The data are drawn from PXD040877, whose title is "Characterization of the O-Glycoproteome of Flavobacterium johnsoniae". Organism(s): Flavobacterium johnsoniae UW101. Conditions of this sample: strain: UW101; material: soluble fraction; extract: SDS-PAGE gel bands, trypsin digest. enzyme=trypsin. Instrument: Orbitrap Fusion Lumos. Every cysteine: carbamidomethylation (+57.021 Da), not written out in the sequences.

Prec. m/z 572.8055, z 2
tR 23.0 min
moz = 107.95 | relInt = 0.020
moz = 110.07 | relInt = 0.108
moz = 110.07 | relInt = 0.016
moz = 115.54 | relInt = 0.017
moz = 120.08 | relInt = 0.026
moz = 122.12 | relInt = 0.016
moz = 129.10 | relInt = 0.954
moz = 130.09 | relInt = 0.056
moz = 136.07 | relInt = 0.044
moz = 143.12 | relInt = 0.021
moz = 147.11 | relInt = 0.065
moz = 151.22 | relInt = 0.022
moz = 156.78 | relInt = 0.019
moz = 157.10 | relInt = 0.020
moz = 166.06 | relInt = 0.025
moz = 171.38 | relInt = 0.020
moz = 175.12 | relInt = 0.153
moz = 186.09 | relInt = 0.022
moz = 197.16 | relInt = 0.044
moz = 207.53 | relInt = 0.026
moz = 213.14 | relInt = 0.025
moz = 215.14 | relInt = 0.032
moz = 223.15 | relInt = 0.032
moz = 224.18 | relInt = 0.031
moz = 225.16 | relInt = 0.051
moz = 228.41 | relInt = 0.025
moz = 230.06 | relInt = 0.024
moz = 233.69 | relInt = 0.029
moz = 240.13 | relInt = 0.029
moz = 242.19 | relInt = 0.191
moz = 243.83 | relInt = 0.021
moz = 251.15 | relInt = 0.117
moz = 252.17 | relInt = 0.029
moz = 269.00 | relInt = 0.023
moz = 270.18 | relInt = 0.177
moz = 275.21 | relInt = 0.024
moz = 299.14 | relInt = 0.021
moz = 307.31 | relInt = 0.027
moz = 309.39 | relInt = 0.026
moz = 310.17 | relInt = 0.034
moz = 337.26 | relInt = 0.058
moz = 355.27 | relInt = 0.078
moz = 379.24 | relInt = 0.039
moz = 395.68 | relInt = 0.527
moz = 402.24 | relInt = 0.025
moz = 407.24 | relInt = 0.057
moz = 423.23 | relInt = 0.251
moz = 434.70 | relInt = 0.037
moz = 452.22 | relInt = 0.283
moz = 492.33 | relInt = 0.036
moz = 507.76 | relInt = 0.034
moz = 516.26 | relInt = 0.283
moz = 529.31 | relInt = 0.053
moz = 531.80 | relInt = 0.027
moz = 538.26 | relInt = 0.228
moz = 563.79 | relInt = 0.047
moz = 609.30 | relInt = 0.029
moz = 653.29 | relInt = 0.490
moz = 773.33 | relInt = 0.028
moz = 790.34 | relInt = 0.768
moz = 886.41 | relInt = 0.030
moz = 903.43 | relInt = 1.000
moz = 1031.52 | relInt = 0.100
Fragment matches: 110.07 -> Imm-H, 120.08 -> Imm-F, 175.12 -> y1, 223.15 -> internal LH-28, 224.18 -> b2-18, 225.16 -> b2-17, 242.19 -> b2, 251.15 -> internal LH, 337.26 -> b3-18, 355.27 -> b3, 379.24 -> internal KLH, 395.68 -> y6^2+, 423.23 -> y3, 452.22 -> y7^2+, 492.33 -> b4, 507.76 -> y8-17^2+, 516.26 -> y8^2+, 538.26 -> y4, 653.29 -> y5, 790.34 -> y6, 886.41 -> y7-17, 903.43 -> y7, 1031.52 -> y8
Putative peptide: IKLHDDFTR (very strong, 99%)
PTMs: none
Molecular formula: C51H81N15O15
Theoretical neutral mass: 1143.6037 Da
Mass error: -6.3 ppm
Bonds covered: 7 of 8
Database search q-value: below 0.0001
Protein: Methyltransferase domain-containing protein (Fjoh_0296, A5FN84)
Organism: Flavobacterium johnsoniae
Precursor neutral mass: 1143.596 Da